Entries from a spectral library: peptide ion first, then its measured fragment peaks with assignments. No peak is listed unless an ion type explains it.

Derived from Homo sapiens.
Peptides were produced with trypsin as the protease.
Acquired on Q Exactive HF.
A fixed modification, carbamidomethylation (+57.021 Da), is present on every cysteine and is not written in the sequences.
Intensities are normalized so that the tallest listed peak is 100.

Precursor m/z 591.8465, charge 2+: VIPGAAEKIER
175.119; 12 = y1
185.165; 23 = a2
213.159; 2 = b2
226.118; 8 = internal PGA
297.156; 2 = internal PGAA
408.733; 8 = y7²⁺
417.247; 2 = y3
437.243; 13 = y8²⁺
476.765; 2 = y9-H2O²⁺
485.770; 100 = y9²⁺
545.339; 7 = y4
674.378; 5 = y5
745.422; 9 = y6
816.461; 6 = y7
873.481; 15 = y8
953.502; 2 = y9-NH3
970.535; 34 = y9
Certainty: firm

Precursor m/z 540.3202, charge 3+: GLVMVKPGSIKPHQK
104.053; 2 = imm M
129.102; 100 = y1-H2O
130.087; 2 = y1-NH3
143.118; 72 = a2
147.113; 4 = y1
171.113; 26 = b2
203.121; 22 = internal VM-CO
228.171; 15 = internal VK
231.115; 29 = internal VM
235.118; 8 = internal PH
257.160; 3 = y2-H2O
258.145; 8 = y2-NH3
270.181; 15 = b3
275.171; 3 = y2
330.183; 3 = internal VMV
355.196; 3 = internal PGSI
363.176; 3 = internal PHQ
401.221; 2 = b4
412.229; 3 = y3
450.597; 2 = y12³⁺
483.289; 7 = internal PGSIK
487.281; 7 = y9-H2O²⁺
491.269; 3 = y4-H2O
492.255; 3 = y4-NH3
496.287; 27 = y9²⁺
509.283; 36 = y4
551.326; 3 = y10-H2O²⁺
551.822; 3 = y10-NH3²⁺
560.335; 19 = y10²⁺
609.871; 4 = y11²⁺
637.378; 4 = y5
675.385; 10 = y12²⁺
724.921; 10 = y13²⁺
973.550; 8 = y9-H2O
974.540; 2 = y9-NH3
991.568; 62 = y9
Certainty: firm

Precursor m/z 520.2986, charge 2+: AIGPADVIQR
127.087; 33 = internal GP-CO
141.103; 6 = internal PA-CO
143.118; 3 = internal IG-CO
155.081; 20 = internal GP
157.133; 83 = a2
169.097; 5 = internal PA
171.112; 3 = internal IG
175.118; 20 = y1
185.128; 25 = b2
226.120; 11 = internal GPA
242.150; 4 = b3
284.125; 5 = internal PAD
303.177; 6 = y2
341.144; 6 = internal GPAD
399.727; 37 = y7²⁺
416.263; 26 = y3
428.238; 12 = y8²⁺
515.328; 36 = y4
630.355; 50 = y5
701.394; 48 = y6
798.441; 18 = y7
855.469; 100 = y8
Certainty: firm

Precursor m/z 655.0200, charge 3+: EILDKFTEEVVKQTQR
102.055; 13 = a1
120.081; 30 = imm F
175.119; 22 = y1
215.139; 100 = a2
243.134; 28 = b2
330.693; 22 = y5²⁺
380.231; 13 = y6²⁺
404.223; 12 = y3
429.760; 8 = y7²⁺
532.285; 54 = y4
574.311; 11 = y14³⁺
609.328; 11 = y10²⁺
649.019; 23 = parent-H2O³⁺
660.379; 53 = y5
682.862; 49 = y11²⁺
746.904; 30 = y12²⁺
759.444; 38 = y6
804.419; 34 = y13²⁺
858.517; 10 = y7
860.958; 27 = y14²⁺
987.554; 14 = y8
1116.599; 9 = y9
1217.642; 24 = y10
Certainty: firm

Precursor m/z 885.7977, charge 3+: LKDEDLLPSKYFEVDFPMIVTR
120.081; 57 = imm F
136.076; 13 = imm Y
175.119; 24 = y1
313.185; 18 = internal PSK
360.102; 19 = internal DED
488.319; 14 = y4
601.289; 21 = b5
714.364; 16 = b6
716.417; 78 = y6
827.446; 35 = b7
863.491; 100 = y7
914.966; 14 = y15²⁺
978.501; 52 = y8
1077.573; 19 = y9
1206.610; 15 = y10
1353.667; 20 = y11
1516.735; 16 = y12
Certainty: firm

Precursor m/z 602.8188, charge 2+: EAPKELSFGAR
173.093; 30 = a2
173.129; 32 = internal LS-CO
175.120; 33 = y1
201.124; 11 = internal LS
226.154; 58 = internal PK
450.250; 10 = y4
454.255; 11 = y8²⁺
502.783; 72 = y9²⁺
537.274; 46 = y5
593.815; 29 = parent-H2O²⁺
650.362; 68 = y6
761.408; 10 = y7-H2O
779.408; 100 = y7
907.483; 27 = y8
1004.547; 34 = y9
Certainty: firm